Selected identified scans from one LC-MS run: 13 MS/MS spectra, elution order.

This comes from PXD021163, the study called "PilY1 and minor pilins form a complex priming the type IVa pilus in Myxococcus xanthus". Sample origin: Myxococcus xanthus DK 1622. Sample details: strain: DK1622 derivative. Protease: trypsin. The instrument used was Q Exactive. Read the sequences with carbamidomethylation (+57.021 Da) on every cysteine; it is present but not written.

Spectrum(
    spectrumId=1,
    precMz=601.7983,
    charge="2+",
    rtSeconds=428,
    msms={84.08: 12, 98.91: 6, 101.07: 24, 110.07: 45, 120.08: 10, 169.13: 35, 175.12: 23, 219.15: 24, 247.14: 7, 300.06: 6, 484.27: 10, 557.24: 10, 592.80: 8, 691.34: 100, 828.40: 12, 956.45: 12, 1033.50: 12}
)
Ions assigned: y(1)+ = 175.12; y(7)+ = 691.34; y(8)+ = 828.40; y(9)+ = 956.45; b(2)+ = 247.14; a(2)+ = 219.15; p-H2O++ = 592.80; imm Q = 101.07; imm H = 110.07; imm F = 120.08
Proposed peptides:
* FVQHPSSSSAR: 90%
Error: -1.6 ppm
Intensity explained: 74%
Protein match: Non-ribosomal peptide synthetase/polyketide synthase (MXAN_3779, Q1D5W2)
Precursor neutral mass: 1201.582 Da

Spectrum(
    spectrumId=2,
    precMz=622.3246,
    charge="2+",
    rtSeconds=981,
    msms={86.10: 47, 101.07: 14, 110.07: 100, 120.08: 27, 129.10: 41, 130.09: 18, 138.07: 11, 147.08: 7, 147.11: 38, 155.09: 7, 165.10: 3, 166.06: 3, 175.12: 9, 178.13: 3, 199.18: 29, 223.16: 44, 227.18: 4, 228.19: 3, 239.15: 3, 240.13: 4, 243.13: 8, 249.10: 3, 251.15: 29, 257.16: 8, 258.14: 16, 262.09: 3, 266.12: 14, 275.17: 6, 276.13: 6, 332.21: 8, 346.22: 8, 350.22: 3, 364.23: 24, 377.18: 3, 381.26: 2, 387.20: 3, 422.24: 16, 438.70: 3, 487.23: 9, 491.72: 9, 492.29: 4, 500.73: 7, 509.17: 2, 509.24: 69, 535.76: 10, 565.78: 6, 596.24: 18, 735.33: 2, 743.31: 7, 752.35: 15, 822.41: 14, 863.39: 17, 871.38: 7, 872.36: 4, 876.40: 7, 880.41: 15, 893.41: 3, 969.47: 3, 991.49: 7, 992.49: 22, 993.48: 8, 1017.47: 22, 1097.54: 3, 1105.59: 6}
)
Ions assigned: y(1)+ = 147.11; y(2)+ = 275.17; y(3)+ = 422.24; y(6)+ = 752.35; y(7)+ = 880.41; y(8)+ = 1017.47; y(8)++ = 509.24; y(9)++ = 565.78; b(2)+ = 227.18; b(3)+ = 364.23; b(4)+ = 492.29; b(7)+ = 822.41; b(8)+ = 969.47; b(9)+ = 1097.54; y(1)-H2O+ = 129.10; y(1)-NH3+ = 130.09; y(2)-H2O+ = 257.16; y(2)-NH3+ = 258.14; y(6)-NH3+ = 735.33; y(7)-NH3+ = 863.39; y(8)-NH3++ = 500.73; b(3)-H2O+ = 346.22; a(2)+ = 199.18; int IH-CO = 223.16; int IH = 251.15; int HQ = 266.12; int FQ = 276.13; imm L/I = 86.10; imm Q = 101.07; imm H = 110.07; imm F = 120.08
Proposed peptides:
* LIHQNTDFQK: 99%
Error: -0.8 ppm
Intensity explained: 76%
Protein match: Periplasmic chaperone PpiD (MXAN_2644, Q1D910)
Precursor neutral mass: 1242.635 Da

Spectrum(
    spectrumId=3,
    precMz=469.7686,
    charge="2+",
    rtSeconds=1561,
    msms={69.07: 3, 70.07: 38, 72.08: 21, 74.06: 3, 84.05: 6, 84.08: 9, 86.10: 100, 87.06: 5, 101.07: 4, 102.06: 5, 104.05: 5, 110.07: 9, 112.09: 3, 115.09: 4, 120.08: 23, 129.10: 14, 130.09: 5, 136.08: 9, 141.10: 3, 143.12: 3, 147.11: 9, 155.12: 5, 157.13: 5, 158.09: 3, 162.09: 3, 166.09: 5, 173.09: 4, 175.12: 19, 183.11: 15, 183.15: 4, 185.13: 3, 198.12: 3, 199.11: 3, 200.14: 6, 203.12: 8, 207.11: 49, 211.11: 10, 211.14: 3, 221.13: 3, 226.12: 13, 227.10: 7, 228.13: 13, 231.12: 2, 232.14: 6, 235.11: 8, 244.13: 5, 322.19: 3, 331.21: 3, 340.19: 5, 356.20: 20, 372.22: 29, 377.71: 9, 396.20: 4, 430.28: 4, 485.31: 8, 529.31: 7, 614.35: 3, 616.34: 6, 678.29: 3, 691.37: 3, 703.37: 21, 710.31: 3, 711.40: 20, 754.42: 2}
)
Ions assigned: y(1)+ = 147.11; y(3)+ = 372.22; y(4)+ = 485.31; y(5)+ = 614.35; y(6)+ = 711.40; y(6)++ = 356.20; b(2)+ = 228.13; y(1)-H2O+ = 129.10; y(1)-NH3+ = 130.09; b(2)-NH3+ = 211.11; a(2)+ = 200.14; int LP-CO = 183.15; int PQ-CO = 198.12; int PE-CO = 199.11; int LP = 211.14; int PQ = 226.12; int PE = 227.10; int PEL = 340.19; imm P = 70.07; imm E-H2O = 84.05; imm K-NH3 = 84.08; imm L/I = 86.10; imm N = 87.06; imm Q = 101.07; imm E = 102.06
Proposed peptides:
* INPELPQK: 99%
Error: -0.7 ppm
Intensity explained: 53%
Protein match: Membrane protein (MXAN_6520, Q1CY80)
Precursor neutral mass: 937.523 Da

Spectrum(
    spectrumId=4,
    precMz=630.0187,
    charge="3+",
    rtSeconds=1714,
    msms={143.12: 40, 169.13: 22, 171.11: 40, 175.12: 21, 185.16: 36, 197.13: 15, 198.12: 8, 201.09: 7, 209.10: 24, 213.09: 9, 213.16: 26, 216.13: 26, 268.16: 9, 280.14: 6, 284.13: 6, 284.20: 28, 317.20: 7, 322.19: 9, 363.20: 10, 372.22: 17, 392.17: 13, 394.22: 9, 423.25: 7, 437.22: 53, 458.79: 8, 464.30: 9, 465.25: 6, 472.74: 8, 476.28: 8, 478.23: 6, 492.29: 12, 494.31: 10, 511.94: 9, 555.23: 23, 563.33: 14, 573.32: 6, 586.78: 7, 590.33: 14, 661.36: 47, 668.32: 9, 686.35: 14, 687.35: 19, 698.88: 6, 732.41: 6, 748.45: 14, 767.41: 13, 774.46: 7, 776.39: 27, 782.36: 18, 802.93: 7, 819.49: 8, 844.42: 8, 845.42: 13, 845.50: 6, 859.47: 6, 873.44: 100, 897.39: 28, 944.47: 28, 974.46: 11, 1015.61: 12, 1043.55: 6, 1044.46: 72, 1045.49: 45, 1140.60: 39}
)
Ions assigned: y(1)+ = 175.12; y(4)+ = 476.28; y(5)+ = 590.33; y(6)+ = 661.36; y(7)+ = 776.39; y(8)+ = 873.44; y(8)++ = 437.22; y(9)+ = 944.47; y(10)+ = 1043.55; y(11)+ = 1140.60; y(14)++ = 698.88; y(15)++ = 767.41; y(16)++ = 802.93; y(17)++ = 859.47; y(17)+++ = 573.32; b(2)+ = 171.11; b(3)+ = 284.20; b(5)+ = 492.29; b(6)+ = 563.33; b(8)+ = 748.45; b(9)+ = 845.50; b(9)++ = 423.25; b(11)+ = 1015.61; y(3)-NH3+ = 372.22; a(2)+ = 143.12; a(5)+ = 464.30; int PV-CO = 169.13; int VL-CO = 185.16; int PV = 197.13; int AH = 209.10; int PD = 213.09; int VL = 213.16; int PVA = 268.16; int AHA = 280.14; int APD = 284.13; int LAH = 322.19; int HAGK = 394.22
Proposed peptides:
* AVLAHAGKPVAPDANSTLR: 99%
Error: +0.9 ppm
Intensity explained: 65%
Protein match: Dipeptidyl-peptidase (MXAN_2498, Q1D9F6)
Precursor neutral mass: 1887.034 Da

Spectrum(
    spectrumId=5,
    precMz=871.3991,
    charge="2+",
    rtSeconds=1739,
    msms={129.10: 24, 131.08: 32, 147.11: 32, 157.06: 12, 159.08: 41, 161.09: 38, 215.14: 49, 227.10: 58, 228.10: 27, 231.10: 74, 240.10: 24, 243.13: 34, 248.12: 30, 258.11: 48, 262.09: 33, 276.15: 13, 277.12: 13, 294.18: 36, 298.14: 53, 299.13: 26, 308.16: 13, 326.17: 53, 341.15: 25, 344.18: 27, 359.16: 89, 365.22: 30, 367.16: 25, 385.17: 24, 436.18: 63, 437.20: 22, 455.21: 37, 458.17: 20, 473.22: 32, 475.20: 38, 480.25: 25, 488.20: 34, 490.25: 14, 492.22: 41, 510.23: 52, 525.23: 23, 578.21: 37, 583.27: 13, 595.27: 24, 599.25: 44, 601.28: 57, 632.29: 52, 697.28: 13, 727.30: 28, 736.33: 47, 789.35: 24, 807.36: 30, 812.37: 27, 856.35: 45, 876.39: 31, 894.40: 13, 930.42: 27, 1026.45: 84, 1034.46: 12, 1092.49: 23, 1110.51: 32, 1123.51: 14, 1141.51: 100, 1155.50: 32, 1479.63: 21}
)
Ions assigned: y(2)+ = 161.09; y(3)+ = 248.12; y(7)+ = 632.29; y(11)+ = 930.42; y(14)+ = 1141.51; b(2)+ = 243.13; b(3)+ = 344.18; b(4)+ = 473.22; b(5)+ = 601.28; b(8)+ = 812.37; b(12)+ = 1110.51; y(13)-H2O+ = 1026.45; y(14)-H2O+ = 1123.51; b(3)-H2O+ = 326.17; b(4)-H2O+ = 455.21; b(5)-H2O+ = 583.27; b(12)-H2O+ = 1092.49; a(2)+ = 215.14; int PEA = 298.14; int PGGS = 299.13; int TEQ-H2O = 341.15; int TEQ = 359.16; int SPEA = 385.17; int PGGSPE = 525.23
Proposed peptides:
* EITEQPGGPGGSPEASSAA: 90%
Error: +2.0 ppm
Intensity explained: 44%
Protein match: DNA topoisomerase 1 (topA, Q1D812)
Precursor neutral mass: 1740.784 Da

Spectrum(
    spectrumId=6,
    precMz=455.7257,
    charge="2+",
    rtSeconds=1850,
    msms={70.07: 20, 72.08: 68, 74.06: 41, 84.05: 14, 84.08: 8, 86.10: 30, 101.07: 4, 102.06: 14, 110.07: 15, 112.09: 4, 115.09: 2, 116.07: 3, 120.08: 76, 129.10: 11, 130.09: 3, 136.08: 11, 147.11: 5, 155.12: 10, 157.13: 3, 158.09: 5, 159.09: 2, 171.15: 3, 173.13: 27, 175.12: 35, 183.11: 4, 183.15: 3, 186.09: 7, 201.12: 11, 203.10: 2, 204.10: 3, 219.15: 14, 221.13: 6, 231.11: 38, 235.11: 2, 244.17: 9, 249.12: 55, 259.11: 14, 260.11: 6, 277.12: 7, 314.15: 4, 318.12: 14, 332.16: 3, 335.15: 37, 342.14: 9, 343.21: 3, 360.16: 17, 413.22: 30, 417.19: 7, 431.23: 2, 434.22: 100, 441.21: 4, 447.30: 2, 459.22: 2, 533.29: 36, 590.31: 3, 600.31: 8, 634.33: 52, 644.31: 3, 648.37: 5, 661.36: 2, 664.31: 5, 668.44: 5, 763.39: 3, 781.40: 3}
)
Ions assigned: y(1)+ = 175.12; y(2)+ = 335.15; y(3)+ = 434.22; y(4)+ = 533.29; y(5)+ = 634.33; y(6)+ = 781.40; b(2)+ = 277.12; y(1)-NH3+ = 158.09; y(2)-NH3+ = 318.12; y(3)-NH3+ = 417.19; y(6)-H2O+ = 763.39; b(2)-H2O+ = 259.11; b(3)-H2O+ = 360.16; b(4)-H2O+ = 459.22; a(1)+ = 102.06; a(2)+ = 249.12; int TV-CO = 173.13; int TV-H2O = 183.11; int TV = 201.12; int VC = 260.11; imm V = 72.08; imm T = 74.06; imm E-H2O = 84.05; imm R-NH3 = 112.09; imm F = 120.08
Proposed peptides:
* EFTVVCR: 99%
Error: -1.1 ppm
Intensity explained: 68%
Protein match: Aconitate hydratase (acnA, Q1DCK3)
Precursor neutral mass: 909.437 Da

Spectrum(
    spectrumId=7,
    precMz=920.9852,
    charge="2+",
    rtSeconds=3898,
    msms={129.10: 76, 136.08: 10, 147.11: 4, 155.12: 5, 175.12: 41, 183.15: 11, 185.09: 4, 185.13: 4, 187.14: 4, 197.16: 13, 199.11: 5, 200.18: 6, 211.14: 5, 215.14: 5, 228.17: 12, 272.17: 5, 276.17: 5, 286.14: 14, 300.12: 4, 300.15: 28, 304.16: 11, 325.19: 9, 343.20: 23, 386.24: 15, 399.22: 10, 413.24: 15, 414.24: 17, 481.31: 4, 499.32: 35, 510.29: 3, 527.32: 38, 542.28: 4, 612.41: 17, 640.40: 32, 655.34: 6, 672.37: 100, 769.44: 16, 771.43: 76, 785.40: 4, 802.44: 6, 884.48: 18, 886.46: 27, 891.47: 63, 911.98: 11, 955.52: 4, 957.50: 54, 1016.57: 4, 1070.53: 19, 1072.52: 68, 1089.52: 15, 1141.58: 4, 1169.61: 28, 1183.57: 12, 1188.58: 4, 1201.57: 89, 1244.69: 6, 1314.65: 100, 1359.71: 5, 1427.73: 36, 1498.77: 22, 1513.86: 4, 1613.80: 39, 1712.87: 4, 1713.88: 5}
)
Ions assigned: y(1)+ = 175.12; y(2)+ = 304.16; y(6)+ = 672.37; y(7)+ = 771.43; y(8)+ = 886.46; y(9)+ = 957.50; y(10)+ = 1072.52; y(11)+ = 1201.57; y(12)+ = 1314.65; y(13)+ = 1427.73; y(14)+ = 1498.77; y(15)+ = 1613.80; y(16)+ = 1712.87; b(2)+ = 228.17; b(3)+ = 343.20; b(4)+ = 414.24; b(5)+ = 527.32; b(6)+ = 640.40; b(7)+ = 769.44; b(8)+ = 884.48; b(9)+ = 955.52; b(10)+ = 1070.53; b(11)+ = 1169.61; y(6)-NH3+ = 655.34; y(11)-H2O+ = 1183.57; b(2)-NH3+ = 211.14; b(3)-H2O+ = 325.19; b(5)-NH3+ = 510.29; a(2)+ = 200.18; a(4)+ = 386.24; a(5)+ = 499.32; a(6)+ = 612.41; p-H2O++ = 911.98; int PS = 185.09; int AL = 185.13; int VDA = 286.14; int DAL = 300.15; int VDAL = 399.22; int DALL = 413.24; y(16)+ M+1 = 1713.88
Proposed peptides:
* KVDALLEDADVPSALER: 99%
Error: -1.1 ppm
Intensity explained: 80%
Protein match: GNAT family N-acetyltransferase (MXAN_6093, Q1CZE5)
Precursor neutral mass: 1839.956 Da

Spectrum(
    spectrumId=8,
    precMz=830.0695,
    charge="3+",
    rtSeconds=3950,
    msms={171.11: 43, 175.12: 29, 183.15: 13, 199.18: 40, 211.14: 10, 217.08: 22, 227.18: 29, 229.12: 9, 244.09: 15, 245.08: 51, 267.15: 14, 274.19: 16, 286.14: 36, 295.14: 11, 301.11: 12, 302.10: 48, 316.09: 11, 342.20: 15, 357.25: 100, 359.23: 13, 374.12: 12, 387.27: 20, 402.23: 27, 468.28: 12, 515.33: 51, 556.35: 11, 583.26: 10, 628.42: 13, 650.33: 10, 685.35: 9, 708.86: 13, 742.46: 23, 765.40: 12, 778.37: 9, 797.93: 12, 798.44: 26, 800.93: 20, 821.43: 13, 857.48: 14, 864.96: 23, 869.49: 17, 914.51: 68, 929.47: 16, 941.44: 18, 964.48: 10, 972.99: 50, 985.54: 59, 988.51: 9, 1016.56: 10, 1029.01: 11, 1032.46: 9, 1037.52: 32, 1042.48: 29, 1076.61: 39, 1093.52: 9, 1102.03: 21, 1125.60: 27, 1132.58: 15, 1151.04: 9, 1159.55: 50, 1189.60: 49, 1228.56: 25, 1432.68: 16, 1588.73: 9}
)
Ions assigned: y(3)+ = 357.25; y(5)+ = 556.35; y(7)+ = 798.44; y(8)+ = 869.49; y(9)+ = 1016.56; y(12)++ = 708.86; y(13)++ = 765.40; y(14)++ = 800.93; y(15)++ = 864.96; y(16)++ = 929.47; y(17)++ = 972.99; y(18)++ = 1037.52; y(19)++ = 1102.03; y(20)++ = 1159.55; b(2)+ = 171.11; b(3)+ = 286.14; y(4)-NH3+ = 468.28; y(17)-NH3++ = 964.48; y(18)-NH3++ = 1029.01; y(19)-NH3++ = 1093.52; y(20)-NH3++ = 1151.04; int DEE = 374.12
Proposed peptides:
* GLDEESEQALRDEFANQAQPLK: 99%
Error: -0.4 ppm
Intensity explained: 37%
Protein match: Tetratricopeptide repeat protein (MXAN_4870, Q1D2U5)
Precursor neutral mass: 2487.187 Da
Probable co-eluting peptide: LLDQGM(+15.99)AGDNIGALVR (2+), giving y(1)+ = 175.12; b(2)+ = 227.18; y(2)+ = 274.19; b(3)+ = 342.20; y(3)+ = 387.27; y(5)+ = 515.33; y(6)+ = 628.42; y(7)+ = 742.46; y(8)+ = 857.48; y(9)+ = 914.51; y(10)+ = 985.54; y(11)+ = 1132.58; y(12)+ = 1189.60; y(14)+ = 1432.68

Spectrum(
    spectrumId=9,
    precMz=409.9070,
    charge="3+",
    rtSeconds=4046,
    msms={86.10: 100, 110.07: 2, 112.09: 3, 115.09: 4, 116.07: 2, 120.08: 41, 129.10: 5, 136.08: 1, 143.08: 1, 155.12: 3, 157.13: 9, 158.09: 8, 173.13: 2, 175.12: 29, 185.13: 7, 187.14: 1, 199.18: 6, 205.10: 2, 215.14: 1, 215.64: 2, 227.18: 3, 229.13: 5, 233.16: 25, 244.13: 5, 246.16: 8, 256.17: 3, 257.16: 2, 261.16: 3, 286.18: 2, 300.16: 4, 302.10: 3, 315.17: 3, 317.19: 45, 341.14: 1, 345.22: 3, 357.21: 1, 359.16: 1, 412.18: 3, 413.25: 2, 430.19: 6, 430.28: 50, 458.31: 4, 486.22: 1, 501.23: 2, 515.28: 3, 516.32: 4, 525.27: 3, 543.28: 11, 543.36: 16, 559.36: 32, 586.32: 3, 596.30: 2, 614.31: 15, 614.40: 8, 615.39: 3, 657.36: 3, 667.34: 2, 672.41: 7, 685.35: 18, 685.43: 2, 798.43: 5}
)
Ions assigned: y(1)+ = 175.12; y(2)+ = 246.16; y(3)+ = 317.19; y(4)+ = 430.28; y(4)++ = 215.64; y(5)+ = 543.36; y(6)+ = 614.40; y(7)+ = 685.43; b(2)+ = 244.13; b(3)+ = 359.16; b(4)+ = 430.19; b(5)+ = 543.28; b(6)+ = 614.31; b(7)+ = 685.35; b(8)+ = 798.43; y(1)-NH3+ = 158.09; y(2)-NH3+ = 229.13; y(3)-NH3+ = 300.16; y(4)-NH3+ = 413.25; b(3)-H2O+ = 341.14; b(4)-H2O+ = 412.18; b(5)-H2O+ = 525.27; b(6)-H2O+ = 596.30; b(7)-H2O+ = 667.34; a(5)+ = 515.28; a(6)+ = 586.32; a(7)+ = 657.36; int AA-CO = 115.09; int AA = 143.08; int AL-CO = 157.13; int AL = 185.13; int LL-CO = 199.18; int LL = 227.18; int ALA = 256.17; int DDA = 302.10; imm L/I = 86.10; imm R-NH3 = 112.09
Proposed peptides:
* KDDALAALLAAR: 99%
Error: +0.7 ppm
Intensity explained: 72%
Protein match: Tetratricopeptide repeat protein (MXAN_3438, Q1D6T8)
Precursor neutral mass: 1226.699 Da

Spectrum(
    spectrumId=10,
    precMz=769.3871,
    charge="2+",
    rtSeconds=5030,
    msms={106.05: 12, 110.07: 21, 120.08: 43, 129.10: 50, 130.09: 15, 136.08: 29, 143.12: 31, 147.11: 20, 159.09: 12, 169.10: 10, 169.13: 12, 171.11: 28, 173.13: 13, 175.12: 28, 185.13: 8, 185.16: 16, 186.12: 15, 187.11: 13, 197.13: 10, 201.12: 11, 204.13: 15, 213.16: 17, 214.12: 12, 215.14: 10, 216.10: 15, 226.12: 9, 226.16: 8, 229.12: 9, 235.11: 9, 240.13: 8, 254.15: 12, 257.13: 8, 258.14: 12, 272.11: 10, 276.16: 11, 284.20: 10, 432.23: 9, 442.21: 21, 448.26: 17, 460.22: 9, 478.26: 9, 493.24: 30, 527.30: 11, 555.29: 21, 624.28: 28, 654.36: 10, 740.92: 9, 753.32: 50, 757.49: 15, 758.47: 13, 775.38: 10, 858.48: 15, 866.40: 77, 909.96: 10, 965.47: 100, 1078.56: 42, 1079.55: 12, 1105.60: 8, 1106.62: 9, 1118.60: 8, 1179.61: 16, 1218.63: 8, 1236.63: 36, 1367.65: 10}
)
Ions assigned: y(1)+ = 175.12; y(5)+ = 493.24; y(6)+ = 624.28; y(7)+ = 753.32; y(8)+ = 866.40; y(9)+ = 965.47; y(10)+ = 1078.56; y(11)+ = 1179.61; y(12)+ = 1236.63; b(2)+ = 171.11; b(5)+ = 460.22; y(12)-H2O+ = 1218.63; b(5)-H2O+ = 442.21; b(6)-H2O+ = 555.29; b(7)-H2O+ = 654.36; a(2)+ = 143.12; a(5)+ = 432.23; int IV-CO = 185.16; int TI-H2O = 197.13; int IV = 213.16; int TI = 215.14
Proposed peptides:
* GLMGTIVLEMGSSSR: 99%
Error: -2.8 ppm
Intensity explained: 50%
Protein match: FAD-binding FR-type domain-containing protein (MXAN_5336, Q1D1I7)
Precursor neutral mass: 1536.760 Da

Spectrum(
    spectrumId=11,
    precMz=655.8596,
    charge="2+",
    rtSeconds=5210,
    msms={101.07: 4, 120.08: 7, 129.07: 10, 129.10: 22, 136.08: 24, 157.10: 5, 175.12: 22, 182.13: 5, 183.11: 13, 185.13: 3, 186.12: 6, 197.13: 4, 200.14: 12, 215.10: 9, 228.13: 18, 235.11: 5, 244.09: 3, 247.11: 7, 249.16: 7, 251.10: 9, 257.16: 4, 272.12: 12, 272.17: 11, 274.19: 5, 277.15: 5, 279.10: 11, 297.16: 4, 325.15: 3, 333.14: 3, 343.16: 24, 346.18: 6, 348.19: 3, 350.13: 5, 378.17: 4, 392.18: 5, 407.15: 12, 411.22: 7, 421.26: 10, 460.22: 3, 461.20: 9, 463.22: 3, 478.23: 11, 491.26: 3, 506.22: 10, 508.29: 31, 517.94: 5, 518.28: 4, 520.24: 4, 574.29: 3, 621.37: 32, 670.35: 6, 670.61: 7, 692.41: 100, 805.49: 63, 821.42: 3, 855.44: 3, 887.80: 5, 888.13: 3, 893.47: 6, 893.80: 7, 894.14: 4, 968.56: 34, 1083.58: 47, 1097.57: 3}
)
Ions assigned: y(1)+ = 175.12; y(2)+ = 274.19; y(3)+ = 421.26; y(4)+ = 508.29; y(5)+ = 621.37; y(6)+ = 692.41; y(7)+ = 805.49; y(8)+ = 968.56; y(9)+ = 1083.58; b(2)+ = 129.07; b(3)+ = 228.13; b(4)+ = 343.16; b(5)+ = 506.22; y(2)-NH3+ = 257.16; y(4)-NH3+ = 491.26; b(4)-H2O+ = 325.15; a(2)+ = 101.07; a(3)+ = 200.14; a(5)+ = 478.23; int GV-CO = 129.10; int GV = 157.10; int IA = 185.13; int VD = 215.10; int SF = 235.11; int YI-CO = 249.16; int DY-CO = 251.10; int GVD = 272.12; int YI = 277.15; int DY = 279.10; int YIA = 348.19; int VDY = 378.17; int DYI = 392.18; int DYIA = 463.22; imm F = 120.08; imm Y = 136.08
Proposed peptides:
* AGVDYIALSFVR: 99%
Error: +1.2 ppm
Intensity explained: 78%
Protein match: Pyruvate kinase (pyk, Q1CYU9)
Precursor neutral mass: 1309.705 Da

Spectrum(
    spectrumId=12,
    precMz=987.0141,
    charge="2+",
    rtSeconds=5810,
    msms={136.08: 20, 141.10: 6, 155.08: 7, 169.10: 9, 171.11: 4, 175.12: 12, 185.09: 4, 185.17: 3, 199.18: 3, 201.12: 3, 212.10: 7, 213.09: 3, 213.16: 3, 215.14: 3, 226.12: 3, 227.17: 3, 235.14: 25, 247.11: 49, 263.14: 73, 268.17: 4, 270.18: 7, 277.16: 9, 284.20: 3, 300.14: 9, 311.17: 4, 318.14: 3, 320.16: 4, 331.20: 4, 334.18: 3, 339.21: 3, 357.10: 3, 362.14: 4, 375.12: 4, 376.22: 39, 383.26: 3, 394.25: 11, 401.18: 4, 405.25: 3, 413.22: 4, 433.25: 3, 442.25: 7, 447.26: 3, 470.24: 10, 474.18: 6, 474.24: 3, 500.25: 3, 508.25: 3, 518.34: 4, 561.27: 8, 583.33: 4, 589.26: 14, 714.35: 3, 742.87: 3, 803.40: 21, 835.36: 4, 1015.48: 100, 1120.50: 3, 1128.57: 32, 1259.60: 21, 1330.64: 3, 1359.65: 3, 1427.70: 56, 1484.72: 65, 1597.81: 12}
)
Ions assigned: y(1)+ = 175.12; y(5)+ = 561.27; y(7)+ = 803.40; y(9)+ = 1015.48; y(9)++ = 508.25; y(10)+ = 1128.57; y(11)+ = 1259.60; y(12)+ = 1330.64; y(13)+ = 1427.70; y(13)++ = 714.35; y(14)+ = 1484.72; y(14)++ = 742.87; b(2)+ = 263.14; b(3)+ = 376.22; a(2)+ = 235.14; int PA-CO = 141.10; int GP = 155.08; int PA = 169.10; int LG = 171.11; int PD-CO = 185.09; int LL-CO = 199.18; int PD = 213.09; int GPA = 226.12; int LL = 227.17; int LGP = 268.17; int YL = 277.16; int LLG = 284.20; int PAM = 300.14; int LGPA = 339.21; int PAML = 413.22; int YLLG = 447.26; imm Y = 136.08
Proposed peptides:
* VYLLGPAMLPDLENANSR: 99%
Error: +2.5 ppm
Intensity explained: 74%
Protein match: DUF4340 domain-containing protein (MXAN_1550, Q1DC21)
Precursor neutral mass: 1972.014 Da

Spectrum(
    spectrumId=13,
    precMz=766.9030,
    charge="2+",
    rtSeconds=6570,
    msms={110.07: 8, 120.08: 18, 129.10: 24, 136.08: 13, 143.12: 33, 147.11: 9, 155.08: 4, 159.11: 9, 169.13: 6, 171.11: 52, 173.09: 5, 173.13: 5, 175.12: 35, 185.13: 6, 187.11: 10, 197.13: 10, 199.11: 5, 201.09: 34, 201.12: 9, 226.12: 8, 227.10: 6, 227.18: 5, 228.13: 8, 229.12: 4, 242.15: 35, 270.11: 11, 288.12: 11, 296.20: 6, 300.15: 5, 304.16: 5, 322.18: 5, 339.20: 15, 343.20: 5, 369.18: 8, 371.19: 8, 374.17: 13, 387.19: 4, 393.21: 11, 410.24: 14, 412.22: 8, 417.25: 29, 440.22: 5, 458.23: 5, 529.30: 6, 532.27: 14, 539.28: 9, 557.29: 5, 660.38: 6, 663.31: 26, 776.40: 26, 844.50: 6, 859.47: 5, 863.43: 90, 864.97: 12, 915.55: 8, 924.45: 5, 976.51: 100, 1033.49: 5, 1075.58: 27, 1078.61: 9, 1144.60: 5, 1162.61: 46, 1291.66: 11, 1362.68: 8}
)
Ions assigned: y(1)+ = 175.12; y(2)+ = 304.16; y(3)+ = 417.25; y(4)+ = 532.27; y(5)+ = 663.31; y(6)+ = 776.40; y(7)+ = 863.43; y(8)+ = 976.51; y(9)+ = 1075.58; y(10)+ = 1162.61; y(11)+ = 1291.66; y(12)+ = 1362.68; b(2)+ = 171.11; b(3)+ = 242.15; b(4)+ = 371.19; b(5)+ = 458.23; b(6)+ = 557.29; y(10)-H2O+ = 1144.60; b(5)-H2O+ = 440.22; b(6)-H2O+ = 539.28; a(2)+ = 143.12; a(4)+ = 343.20; a(6)+ = 529.30; int SV-CO = 159.11; int AE-CO = 173.09; int LS-CO = 173.13; int LA = 185.13; int SV = 187.11; int AE = 201.09; int LS = 201.12; int DL = 229.12; int AES-H2O = 270.11; int AES = 288.12; int AESV = 387.19
Proposed peptides:
* GLAESVLSLMDLER: 99%
Error: -0.1 ppm
Intensity explained: 72%
Protein match: FAD-binding FR-type domain-containing protein (MXAN_5336, Q1D1I7)
Precursor neutral mass: 1531.791 Da